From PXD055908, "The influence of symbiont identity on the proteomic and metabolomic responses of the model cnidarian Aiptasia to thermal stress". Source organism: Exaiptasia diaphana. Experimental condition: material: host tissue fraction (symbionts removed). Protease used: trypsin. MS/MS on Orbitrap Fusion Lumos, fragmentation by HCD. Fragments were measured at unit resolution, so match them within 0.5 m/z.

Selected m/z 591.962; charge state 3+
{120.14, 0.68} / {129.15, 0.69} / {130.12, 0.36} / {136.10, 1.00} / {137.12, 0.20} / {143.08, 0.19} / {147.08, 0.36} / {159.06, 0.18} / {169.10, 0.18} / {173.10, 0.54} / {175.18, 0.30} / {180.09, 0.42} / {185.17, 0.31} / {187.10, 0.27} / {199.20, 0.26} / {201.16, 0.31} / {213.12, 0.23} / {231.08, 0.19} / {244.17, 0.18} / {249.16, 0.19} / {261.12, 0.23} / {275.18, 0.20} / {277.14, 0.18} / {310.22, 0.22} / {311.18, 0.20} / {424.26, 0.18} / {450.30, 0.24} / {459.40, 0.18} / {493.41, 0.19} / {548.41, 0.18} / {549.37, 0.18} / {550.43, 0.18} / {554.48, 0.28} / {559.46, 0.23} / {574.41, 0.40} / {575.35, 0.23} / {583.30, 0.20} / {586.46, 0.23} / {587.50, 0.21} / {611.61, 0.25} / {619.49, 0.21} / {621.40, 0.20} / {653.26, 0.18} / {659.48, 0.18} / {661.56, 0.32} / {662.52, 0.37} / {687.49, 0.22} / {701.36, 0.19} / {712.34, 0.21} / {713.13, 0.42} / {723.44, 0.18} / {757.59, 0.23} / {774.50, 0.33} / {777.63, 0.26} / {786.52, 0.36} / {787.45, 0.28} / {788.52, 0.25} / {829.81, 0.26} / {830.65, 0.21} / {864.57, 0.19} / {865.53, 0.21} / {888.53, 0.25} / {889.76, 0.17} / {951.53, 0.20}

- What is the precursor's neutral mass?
  1772.864 Da, obtained as 3 × (m/z − 1.00728).

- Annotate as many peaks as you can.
  147.08 [y1], 275.18 [y2], 459.40 [y4], 574.41 [y5], 687.49 [y6], 774.50 [y7], 888.53 [y8], 619.49 [y11^2+], 757.59 [y13^2+], 554.48 [y14^3+], 261.12 [b2], 723.44 [b6], 129.15 [y1-H2O], 120.14 [imm. F], 136.10 [imm. Y]

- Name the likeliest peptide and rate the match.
  LM[Oxidation]FEGEYNSLDAIKK, 99%

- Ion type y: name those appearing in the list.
  y1, y2, y4, y5, y6, y7, y8, y11, y13 and y14.

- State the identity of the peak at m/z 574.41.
  Identity of m/z 574.41: y5 - the last 5 residues (DAIKK), charge 1+.

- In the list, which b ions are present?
  b2 and b6.